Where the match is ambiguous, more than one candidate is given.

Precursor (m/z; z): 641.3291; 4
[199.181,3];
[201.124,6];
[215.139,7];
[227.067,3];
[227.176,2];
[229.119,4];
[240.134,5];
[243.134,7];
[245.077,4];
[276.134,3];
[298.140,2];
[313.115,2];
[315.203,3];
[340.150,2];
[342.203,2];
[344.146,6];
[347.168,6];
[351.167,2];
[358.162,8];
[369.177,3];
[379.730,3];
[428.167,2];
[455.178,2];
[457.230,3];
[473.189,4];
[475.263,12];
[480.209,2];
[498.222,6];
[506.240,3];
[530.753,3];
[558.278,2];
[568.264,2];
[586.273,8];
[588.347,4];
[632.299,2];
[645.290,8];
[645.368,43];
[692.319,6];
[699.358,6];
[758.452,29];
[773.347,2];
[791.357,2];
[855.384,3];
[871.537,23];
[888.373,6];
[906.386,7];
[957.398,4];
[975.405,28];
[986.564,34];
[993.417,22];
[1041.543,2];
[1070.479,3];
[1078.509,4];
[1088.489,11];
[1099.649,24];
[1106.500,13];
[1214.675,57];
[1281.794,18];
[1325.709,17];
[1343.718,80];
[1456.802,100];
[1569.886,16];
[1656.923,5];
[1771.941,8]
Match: EKEEFQDSILEDLDLLGIKGDR
Confidence: confident
Calculated monoisotopic mass: 2561.2861 Da
Protein match: Glutamate--tRNA ligase, cytoplasmic (GUS1, P46655)
Protein's organism: Saccharomyces cerevisiae
Observed mass: 2561.287 Da
Order taken from the database: E1-Q6, G20-R22
Assignments: 199.181 internal IL-CO, 201.124 internal SI, 215.139 internal LE-CO, 227.067 internal ED-H2O, 227.176 internal IL, 229.119 internal DL, 240.134 b2-H2O+, 243.134 internal LE, 245.077 internal ED, 276.134 internal FQ, 340.150 internal LED-H2O, 342.203 internal LDL, 344.146 internal DLD, 347.168 y3+, 358.162 internal LED, 369.177 b3-H2O+, 379.730 y7++, 457.230 internal DLDL, 473.189 internal EDLD, 475.263 y4+, 498.222 b4-H2O+, 588.347 y5+, 645.290 b5-H2O+, 645.368 y6+, 758.452 y7+, 773.347 b6-H2O+, 791.357 b6+, 871.537 y8+, 888.373 b7-H2O+, 906.386 b7+, 975.405 b8-H2O+, 986.564 y9+, 993.417 b8+, 1078.509 a9+, 1088.489 b9-H2O+, 1099.649 y10+, 1106.500 b9+, 1214.675 y11+, 1325.709 y12-H2O+, 1343.718 y12+, 1456.802 y13+, 1569.886 y14+, 1656.923 y15+, 1771.941 y16+

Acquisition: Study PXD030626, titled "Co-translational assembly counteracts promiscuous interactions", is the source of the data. Species of origin: Saccharomyces cerevisiae. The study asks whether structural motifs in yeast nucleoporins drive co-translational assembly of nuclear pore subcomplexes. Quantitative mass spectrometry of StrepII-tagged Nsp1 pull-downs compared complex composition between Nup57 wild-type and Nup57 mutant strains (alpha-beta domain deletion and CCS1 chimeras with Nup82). Recorded for this sample: material: affinity pull-down eluate. Proteins were subjected to digestion with trypsin. Source instrument: Orbitrap Fusion Lumos. Note that fragments of known charge are reported as if singly charged.